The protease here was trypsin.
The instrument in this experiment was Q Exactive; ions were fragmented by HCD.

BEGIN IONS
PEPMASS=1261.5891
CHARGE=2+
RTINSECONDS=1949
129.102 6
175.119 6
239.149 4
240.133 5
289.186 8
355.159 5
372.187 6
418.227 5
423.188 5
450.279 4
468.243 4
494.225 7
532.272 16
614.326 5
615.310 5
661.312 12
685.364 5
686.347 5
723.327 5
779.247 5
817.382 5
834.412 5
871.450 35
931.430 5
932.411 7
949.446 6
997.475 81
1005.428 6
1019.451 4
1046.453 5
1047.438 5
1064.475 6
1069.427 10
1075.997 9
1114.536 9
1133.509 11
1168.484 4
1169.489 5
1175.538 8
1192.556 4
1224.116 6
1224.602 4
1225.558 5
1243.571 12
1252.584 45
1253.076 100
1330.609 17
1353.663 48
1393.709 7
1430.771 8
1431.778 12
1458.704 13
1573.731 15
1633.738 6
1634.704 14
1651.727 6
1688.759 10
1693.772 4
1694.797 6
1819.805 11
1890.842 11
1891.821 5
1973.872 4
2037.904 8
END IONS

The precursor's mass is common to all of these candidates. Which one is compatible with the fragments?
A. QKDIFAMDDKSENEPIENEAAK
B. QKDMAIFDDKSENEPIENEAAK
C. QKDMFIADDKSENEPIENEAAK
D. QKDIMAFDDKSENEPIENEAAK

A, peptide QKDIFAMDDKSENEPIENEAAK.

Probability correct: 0.99
Peaks accounted for: 129.10 (y1-H2O); 239.15 (b2-H2O); 240.13 (b2-NH3); 289.19 (y3); 355.16 (b3-NH3); 372.19 (b3); 418.23 (y4); 468.24 (b4-NH3); 532.27 (y5); 614.33 (b5-H2O); 615.31 (b5-NH3); 661.31 (y6); 685.36 (b6-H2O); 686.35 (b6-NH3); 817.38 (b7-NH3); 834.41 (b7); 871.45 (y8); 931.43 (b16^2); 932.41 (b8-NH3); 949.45 (b8); 1019.45 (y18^2); 1046.45 (b9-H2O); 1047.44 (b9-NH3); 1064.48 (b9); 1076.00 (y19^2); 1114.54 (y10); 1133.51 (y20^2); 1175.54 (b10-NH3); 1192.56 (b10); 1225.56 (y11-H2O); 1243.57 (y11); 1252.58 (parent-H2O^2); 1253.08 (parent-NH3^2); 1330.61 (y12); 1458.70 (y13); 1573.73 (y14); 1634.70 (b14-NH3); 1651.73 (b14); 1688.76 (y15); 1819.81 (y16); 1890.84 (y17); 1973.87 (b17-NH3); 2037.90 (y18)